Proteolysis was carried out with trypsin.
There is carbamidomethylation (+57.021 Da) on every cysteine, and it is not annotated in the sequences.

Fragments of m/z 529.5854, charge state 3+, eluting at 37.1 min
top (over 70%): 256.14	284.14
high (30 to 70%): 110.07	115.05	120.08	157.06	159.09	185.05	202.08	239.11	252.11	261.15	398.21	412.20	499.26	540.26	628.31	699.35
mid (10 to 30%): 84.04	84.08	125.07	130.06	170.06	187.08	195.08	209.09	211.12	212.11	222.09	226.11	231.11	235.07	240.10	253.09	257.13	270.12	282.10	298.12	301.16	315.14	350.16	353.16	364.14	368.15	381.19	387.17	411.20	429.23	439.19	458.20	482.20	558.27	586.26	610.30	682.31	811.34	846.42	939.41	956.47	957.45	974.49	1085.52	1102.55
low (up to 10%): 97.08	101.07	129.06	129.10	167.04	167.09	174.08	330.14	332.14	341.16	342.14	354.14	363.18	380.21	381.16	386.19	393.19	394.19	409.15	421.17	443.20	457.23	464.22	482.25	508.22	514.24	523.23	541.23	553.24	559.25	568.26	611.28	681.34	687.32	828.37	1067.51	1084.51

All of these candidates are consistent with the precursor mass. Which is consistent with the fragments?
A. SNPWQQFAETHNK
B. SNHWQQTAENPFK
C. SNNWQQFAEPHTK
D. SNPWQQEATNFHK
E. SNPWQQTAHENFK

A fits best. The matched b and y ions number 9 for A, 1 for B, 3 for C, 4 for D and 4 for E.

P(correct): 0.99
Labelled peaks:
261.15: y2 +NK
398.21: y3 +H
499.26: y4 +T
628.31: y5 +E
699.35: y6 +A
846.42: y7 +F
974.49: y8 +Q
1102.55: y9 +Q
202.08: b2 +SN
380.21: y3-H2O
381.19: y3-NH3
482.25: y4-NH3
610.30: y5-H2O
611.28: y5-NH3
681.34: y6-H2O
682.31: y6-NH3
341.16: y6-H2O^2
828.37: y7-H2O
956.47: y8-H2O
957.45: y8-NH3
1084.51: y9-H2O
1085.52: y9-NH3
185.05: b2-NH3
282.10: b3-NH3
174.08: a2
353.16: THN internal
412.20: PWQ internal
439.19: AETH internal
443.20: WQQ internal
482.20: ETHN internal
540.26: PWQQ internal
84.04: E-H2O immonium
84.08: K-NH3 immonium
120.08: F immonium
159.09: W immonium